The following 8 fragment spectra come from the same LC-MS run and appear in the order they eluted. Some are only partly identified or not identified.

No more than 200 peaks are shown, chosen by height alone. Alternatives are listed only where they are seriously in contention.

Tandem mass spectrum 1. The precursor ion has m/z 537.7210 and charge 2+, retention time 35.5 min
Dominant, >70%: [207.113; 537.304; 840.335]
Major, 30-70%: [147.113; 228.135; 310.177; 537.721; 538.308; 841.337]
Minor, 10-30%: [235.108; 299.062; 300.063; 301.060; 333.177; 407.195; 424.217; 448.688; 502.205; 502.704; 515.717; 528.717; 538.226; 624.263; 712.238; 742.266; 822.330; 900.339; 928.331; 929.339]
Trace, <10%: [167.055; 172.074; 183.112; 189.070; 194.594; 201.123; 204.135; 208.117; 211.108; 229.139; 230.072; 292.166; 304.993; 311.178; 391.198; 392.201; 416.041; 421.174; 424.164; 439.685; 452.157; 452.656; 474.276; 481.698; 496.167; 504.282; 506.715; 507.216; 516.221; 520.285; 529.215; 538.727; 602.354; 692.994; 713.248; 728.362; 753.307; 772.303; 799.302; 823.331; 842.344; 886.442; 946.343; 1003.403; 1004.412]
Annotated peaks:
147.113: y1
207.113: a2
208.117: a2+i
235.108: b2
333.177: y3
502.205: y9²⁺
502.704: y9²⁺+i
528.717: precursor-H2O²⁺
529.215: precursor-H2O²⁺+i
537.721: precursor²⁺
538.226: precursor²⁺+i
538.727: precursor²⁺+2i
624.263: y6
742.266: b7
753.307: y7
822.330: y8-H2O
823.331: y8-H2O+i
840.335: y8
841.337: y8+i
842.344: y8+2i
900.339: a9
928.331: b9
929.339: b9+i
1003.403: y9
1004.412: y9+i
Proposed peptides:
* AYSEGPDGEK with a sodium ion in place of a proton (+21.982 Da) (unlocalised) - high, 90%

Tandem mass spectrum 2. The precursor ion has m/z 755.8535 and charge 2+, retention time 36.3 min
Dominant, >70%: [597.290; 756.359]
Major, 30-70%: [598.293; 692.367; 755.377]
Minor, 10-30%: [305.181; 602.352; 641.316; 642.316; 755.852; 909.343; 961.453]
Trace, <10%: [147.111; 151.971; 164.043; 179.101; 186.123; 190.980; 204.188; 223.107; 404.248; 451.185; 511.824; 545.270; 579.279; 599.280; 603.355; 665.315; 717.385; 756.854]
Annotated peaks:
147.111: y1
223.107: a2
305.181: y3
404.248: y4
545.270: y10²⁺
602.352: y6
603.355: y6+i
665.315: y13-H2O²⁺
717.385: y7
755.852: precursor²⁺
909.343: b8
961.453: y9
Proposed peptides:
* YSNGKN[Deamidated]EDPTVGTK - moderate, 80%
* YSN[Deamidated]GKNEDPTVGTK - very low, 15%
The fragments leave the site open.

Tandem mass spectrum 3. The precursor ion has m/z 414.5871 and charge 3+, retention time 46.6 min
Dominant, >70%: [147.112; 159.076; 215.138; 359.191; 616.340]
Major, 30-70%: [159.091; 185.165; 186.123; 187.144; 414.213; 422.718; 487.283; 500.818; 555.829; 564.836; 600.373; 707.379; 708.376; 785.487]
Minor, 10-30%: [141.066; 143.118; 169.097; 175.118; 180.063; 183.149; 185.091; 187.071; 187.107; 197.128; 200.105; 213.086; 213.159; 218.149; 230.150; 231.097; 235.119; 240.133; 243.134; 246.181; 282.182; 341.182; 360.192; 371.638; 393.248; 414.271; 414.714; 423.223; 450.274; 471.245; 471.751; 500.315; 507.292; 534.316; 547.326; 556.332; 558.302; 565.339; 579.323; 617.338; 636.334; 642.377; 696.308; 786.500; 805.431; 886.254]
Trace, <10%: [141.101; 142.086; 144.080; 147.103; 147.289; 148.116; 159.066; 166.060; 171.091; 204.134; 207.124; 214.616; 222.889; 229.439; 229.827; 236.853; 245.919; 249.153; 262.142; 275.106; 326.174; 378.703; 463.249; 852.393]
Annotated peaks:
147.112: y1
148.116: y1+i
171.091: y3-H2O²⁺
215.138: a2
243.134: b2
262.142: y2
326.174: b3-H2O
341.182: y3-H2O
359.191: y3
360.192: y3+i
393.248: y6²⁺
487.283: y4
500.315: y8²⁺
555.829: y9-H2O²⁺
556.332: y9-H2O²⁺+i
564.836: y9²⁺
565.339: y9²⁺+i
600.373: y5
642.377: b5
785.487: y6
Proposed peptides:
* IETIK[Carbamidomethyl]IKPDK - high, 90%
Elemental formula: C56H100N14O17; Calculated monoisotopic mass: 1240.7391 Da

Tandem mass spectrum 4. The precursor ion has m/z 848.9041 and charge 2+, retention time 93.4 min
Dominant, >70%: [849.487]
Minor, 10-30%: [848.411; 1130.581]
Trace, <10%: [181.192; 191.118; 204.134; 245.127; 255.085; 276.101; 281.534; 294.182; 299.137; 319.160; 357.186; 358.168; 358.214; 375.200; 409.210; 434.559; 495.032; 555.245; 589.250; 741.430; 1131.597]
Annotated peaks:
191.118: a2
357.186: y3-H2O
358.168: y3-NH3
375.200: y3
741.430: y7
848.411: precursor²⁺
1130.581: y10
Proposed peptides:
* AFEM[Oxidation]APYEGPLVNNK isolated at M+1 - low, 60%

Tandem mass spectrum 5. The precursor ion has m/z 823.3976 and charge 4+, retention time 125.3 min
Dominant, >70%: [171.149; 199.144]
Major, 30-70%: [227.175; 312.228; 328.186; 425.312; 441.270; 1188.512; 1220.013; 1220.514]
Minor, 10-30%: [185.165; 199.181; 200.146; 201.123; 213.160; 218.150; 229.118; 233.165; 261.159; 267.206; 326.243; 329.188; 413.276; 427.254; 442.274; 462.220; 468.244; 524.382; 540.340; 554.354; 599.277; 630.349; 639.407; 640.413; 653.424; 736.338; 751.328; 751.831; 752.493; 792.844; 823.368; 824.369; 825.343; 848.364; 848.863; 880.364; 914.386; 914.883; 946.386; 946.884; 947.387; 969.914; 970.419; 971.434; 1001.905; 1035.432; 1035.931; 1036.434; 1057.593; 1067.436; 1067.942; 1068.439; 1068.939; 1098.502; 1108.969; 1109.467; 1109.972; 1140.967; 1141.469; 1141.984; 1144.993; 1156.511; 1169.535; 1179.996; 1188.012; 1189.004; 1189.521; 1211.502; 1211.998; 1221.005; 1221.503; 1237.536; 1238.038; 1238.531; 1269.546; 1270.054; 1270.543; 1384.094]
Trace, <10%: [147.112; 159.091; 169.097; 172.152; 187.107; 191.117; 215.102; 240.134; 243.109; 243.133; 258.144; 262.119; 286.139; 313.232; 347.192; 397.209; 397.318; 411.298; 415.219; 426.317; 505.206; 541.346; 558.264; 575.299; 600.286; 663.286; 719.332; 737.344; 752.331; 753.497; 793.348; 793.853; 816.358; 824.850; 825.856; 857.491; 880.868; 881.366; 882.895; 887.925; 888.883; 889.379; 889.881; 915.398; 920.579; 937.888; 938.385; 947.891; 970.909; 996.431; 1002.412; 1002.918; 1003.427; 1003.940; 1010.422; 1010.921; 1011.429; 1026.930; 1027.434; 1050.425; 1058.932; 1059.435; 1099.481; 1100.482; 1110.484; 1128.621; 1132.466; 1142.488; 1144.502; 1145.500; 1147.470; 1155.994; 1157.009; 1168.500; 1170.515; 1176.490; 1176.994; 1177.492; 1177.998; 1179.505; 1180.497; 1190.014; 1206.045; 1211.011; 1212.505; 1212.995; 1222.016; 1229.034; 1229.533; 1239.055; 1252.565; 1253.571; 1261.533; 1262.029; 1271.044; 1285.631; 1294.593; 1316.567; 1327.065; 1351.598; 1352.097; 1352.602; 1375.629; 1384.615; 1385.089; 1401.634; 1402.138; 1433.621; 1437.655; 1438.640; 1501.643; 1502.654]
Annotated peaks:
147.112: y1
171.149: a2
172.152: a2+i
199.144: b2
200.146: b2+i
201.123: y2-NH3
218.150: y2
240.134: int VSA-H2O
258.144: int VSA
312.228: b3
313.232: b3+i
326.243: int VIL
328.186: int LVD
329.188: int LVD+i
347.192: y3
397.318: a4
415.219: int DIVS
425.312: b4
426.317: b4+i
427.254: int VDIV
441.270: int ILVD
442.274: int ILVD+i
524.382: b5
639.407: b6
640.413: b6+i
752.493: b7
753.497: b7+i
920.579: b9-H2O
Proposed peptides:
* VVILVDIVSAFN[Deamidated]QDQM[Oxidation]GQMAQFSHHEEAK isolated at M+2 - low, 40%
* VVILVDIVSAFNQDQM[Oxidation]GQMAQ[Deamidated]FSHHEEAK isolated at M+2 - very low, 10%
* VVILVDIVSAFNQDQ[Deamidated]M[Oxidation]GQMAQFSHHEEAK isolated at M+2 - very low, 10%
* VVILVDIVSAFNQDQM[Oxidation]GQ[Deamidated]MAQFSHHEEAK isolated at M+2 - very low, 10%

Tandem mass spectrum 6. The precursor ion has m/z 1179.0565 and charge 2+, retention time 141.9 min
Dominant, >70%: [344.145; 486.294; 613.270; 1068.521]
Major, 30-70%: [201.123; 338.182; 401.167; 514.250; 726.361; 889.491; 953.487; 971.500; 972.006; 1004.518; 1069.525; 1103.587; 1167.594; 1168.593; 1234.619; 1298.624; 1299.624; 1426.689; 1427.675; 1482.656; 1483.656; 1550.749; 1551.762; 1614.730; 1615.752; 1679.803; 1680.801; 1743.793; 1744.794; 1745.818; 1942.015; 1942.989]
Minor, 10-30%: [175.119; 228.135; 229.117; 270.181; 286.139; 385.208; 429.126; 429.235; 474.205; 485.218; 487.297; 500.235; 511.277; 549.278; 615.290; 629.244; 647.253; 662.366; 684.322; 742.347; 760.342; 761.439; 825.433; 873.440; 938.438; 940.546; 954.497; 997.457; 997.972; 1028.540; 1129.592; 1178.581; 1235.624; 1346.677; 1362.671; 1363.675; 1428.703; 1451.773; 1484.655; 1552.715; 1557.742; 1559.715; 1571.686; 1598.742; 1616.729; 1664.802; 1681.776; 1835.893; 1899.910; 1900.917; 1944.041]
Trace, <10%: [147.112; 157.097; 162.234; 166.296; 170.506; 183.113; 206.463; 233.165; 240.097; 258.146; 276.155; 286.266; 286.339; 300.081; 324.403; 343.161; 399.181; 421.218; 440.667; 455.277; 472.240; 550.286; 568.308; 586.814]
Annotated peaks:
175.119: y1
201.123: a2
229.117: b2
270.181: int IGV
286.139: int DIG
338.182: y2
343.161: int VDQ
344.145: b3
385.208: int DIGV
401.167: int DDIG
421.218: y3-CH4SO
474.205: int QMVD
485.218: y3
514.250: b5
549.278: y4-CH4SO
550.286: y4-CH4SO+i
613.270: y4
662.366: y5-CH4SO
726.361: y5
742.347: b7
825.433: y6
889.491: y7-CH4SO
953.487: y7
954.497: y7+i
997.972: y17-H2O²⁺
1004.518: y8-CH4SO
1068.521: y8
1069.525: y8+i
1103.587: y9-CH4SO
1167.594: y9
1168.593: y9+i
1234.619: y10-CH4SO
1235.624: y10-CH4SO+i
1298.624: y10
1299.624: y10+i
1426.689: y11
1550.749: y13-CH4SO
1551.762: y13-CH4SO+i
1557.742: y12
1614.730: y13
1743.793: y14
1744.794: y14+i
1899.910: y16
1900.917: y16+i
Proposed peptides:
* LDDIGVEGMQMVDQVIQM[Oxidation]YR isolated at M+1 - very high, 99%
Elemental formula: C99H162N26O34S3; Calculated monoisotopic mass: 2355.0909 Da

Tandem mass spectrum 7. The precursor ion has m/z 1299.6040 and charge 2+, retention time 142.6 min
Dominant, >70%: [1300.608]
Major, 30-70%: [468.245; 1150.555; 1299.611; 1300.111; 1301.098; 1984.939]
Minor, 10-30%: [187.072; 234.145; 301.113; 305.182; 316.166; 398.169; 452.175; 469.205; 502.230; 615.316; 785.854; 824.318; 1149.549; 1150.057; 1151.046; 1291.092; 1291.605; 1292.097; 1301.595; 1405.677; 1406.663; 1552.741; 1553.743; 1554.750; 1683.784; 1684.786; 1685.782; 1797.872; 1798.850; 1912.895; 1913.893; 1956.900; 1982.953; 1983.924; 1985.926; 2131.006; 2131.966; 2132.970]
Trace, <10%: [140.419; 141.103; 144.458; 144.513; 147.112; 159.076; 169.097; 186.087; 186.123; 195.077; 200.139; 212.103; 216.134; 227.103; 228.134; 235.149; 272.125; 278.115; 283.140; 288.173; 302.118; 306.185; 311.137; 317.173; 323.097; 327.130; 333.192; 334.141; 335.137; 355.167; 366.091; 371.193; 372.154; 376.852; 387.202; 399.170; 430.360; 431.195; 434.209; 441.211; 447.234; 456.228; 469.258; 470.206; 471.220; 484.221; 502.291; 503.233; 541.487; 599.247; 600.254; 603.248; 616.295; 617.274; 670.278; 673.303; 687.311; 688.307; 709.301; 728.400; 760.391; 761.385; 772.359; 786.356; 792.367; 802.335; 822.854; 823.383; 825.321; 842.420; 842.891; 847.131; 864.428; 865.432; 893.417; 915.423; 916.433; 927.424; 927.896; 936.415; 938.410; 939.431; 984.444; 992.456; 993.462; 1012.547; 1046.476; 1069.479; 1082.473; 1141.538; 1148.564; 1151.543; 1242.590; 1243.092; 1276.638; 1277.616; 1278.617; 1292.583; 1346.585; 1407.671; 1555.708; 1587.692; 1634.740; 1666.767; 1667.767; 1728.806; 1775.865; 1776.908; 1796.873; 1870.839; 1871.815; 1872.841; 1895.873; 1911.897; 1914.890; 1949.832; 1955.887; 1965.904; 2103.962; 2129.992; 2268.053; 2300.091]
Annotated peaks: no ion series assigned
Proposed peptides: unassigned

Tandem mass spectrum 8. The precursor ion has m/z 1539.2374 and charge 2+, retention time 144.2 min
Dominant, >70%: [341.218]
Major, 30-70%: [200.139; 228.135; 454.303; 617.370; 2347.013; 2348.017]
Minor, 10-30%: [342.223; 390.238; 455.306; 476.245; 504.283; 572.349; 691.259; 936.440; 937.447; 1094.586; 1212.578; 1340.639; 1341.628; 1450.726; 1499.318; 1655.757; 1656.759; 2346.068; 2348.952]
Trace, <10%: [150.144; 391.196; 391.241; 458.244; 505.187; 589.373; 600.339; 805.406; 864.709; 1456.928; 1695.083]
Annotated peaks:
200.139: a2
228.135: b2
341.218: b3
342.223: b3+i
390.238: int LIY
454.303: b4
455.306: b4+i
458.244: y4-H2O
476.245: y4
589.373: a5
600.339: b5-NH3
617.370: b5
691.259: int PDEYAD
805.406: y7
936.440: y8
937.447: y8+i
1212.578: y10
1340.639: y12
1655.757: y14
1656.759: y14+i
2346.068: y20
Proposed peptides:
* NILIYLPDEYADWEGAYLMSELSQNK isolated at M+2 - high, 90%
Elemental formula: C140H207N31O45S; Calculated monoisotopic mass: 3074.4583 Da

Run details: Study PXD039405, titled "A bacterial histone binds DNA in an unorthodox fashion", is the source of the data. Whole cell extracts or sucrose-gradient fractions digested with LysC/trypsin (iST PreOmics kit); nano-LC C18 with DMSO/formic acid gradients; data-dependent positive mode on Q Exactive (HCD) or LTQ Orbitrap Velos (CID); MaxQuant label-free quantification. Conditions of this sample: organism: Bdellovibrio bacteriovorus; material: cells; extract: whole cell extract; method: Q Exactive, HCD, 120 min gradient. enzyme=trypsin. Ion dissociation was performed by HCD.